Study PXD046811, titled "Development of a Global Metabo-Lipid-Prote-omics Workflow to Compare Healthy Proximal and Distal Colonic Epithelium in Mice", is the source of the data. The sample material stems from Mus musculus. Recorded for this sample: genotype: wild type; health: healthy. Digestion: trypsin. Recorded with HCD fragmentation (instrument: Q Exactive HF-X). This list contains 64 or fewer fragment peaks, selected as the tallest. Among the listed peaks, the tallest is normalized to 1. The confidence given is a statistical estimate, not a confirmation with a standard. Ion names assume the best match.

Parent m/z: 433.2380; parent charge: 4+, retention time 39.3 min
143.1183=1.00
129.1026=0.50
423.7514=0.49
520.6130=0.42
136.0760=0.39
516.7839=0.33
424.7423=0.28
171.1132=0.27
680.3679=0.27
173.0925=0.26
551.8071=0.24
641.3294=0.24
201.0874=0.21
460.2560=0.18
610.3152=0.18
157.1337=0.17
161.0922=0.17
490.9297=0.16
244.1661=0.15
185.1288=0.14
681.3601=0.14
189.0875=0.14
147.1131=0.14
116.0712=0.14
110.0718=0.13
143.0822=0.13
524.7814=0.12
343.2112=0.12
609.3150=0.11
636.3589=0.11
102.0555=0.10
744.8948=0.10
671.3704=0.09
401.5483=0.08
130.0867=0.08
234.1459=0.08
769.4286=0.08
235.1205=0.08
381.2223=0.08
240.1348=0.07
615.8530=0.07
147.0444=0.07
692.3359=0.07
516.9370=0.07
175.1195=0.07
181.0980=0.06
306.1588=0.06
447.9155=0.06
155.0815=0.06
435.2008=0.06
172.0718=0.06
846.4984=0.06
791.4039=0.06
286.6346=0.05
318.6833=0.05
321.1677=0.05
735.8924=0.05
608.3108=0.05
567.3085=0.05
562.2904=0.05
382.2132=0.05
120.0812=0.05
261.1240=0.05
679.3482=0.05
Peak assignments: 147.11 -> y1, 234.15 -> y2, 641.33 -> y5, 321.17 -> y5^2, 769.43 -> y6, 551.81 -> y9^2, 615.85 -> y10^2, 680.37 -> y11^2, 744.89 -> y12^2, 520.61 -> y13^3, 171.11 -> b2, 129.10 -> y1-H2O, 130.09 -> y1-NH3, 671.37 -> y11-H2O^2, 735.89 -> y12-H2O^2, 610.32 -> b6-H2O, 306.16 -> b6-NH3^2, 143.12 -> a2, 173.09 -> internal-AE-CO, 201.09 -> internal-AE, 235.12 -> internal-PH, 261.12 -> internal-PY, 102.06 -> immonium E, 110.07 -> immonium H, 120.08 -> immonium F, 136.08 -> immonium Y
Best hit: AVAEEKPHVKPYFSK
Confidence in the match: 0.99
Next best: none close
Modifications: none
Calculated mass: 1728.9199 Da
Error: +1.7 ppm
Intensity explained: 54%
Bond coverage: 9 of 14
Termini: one end was not made by the enzyme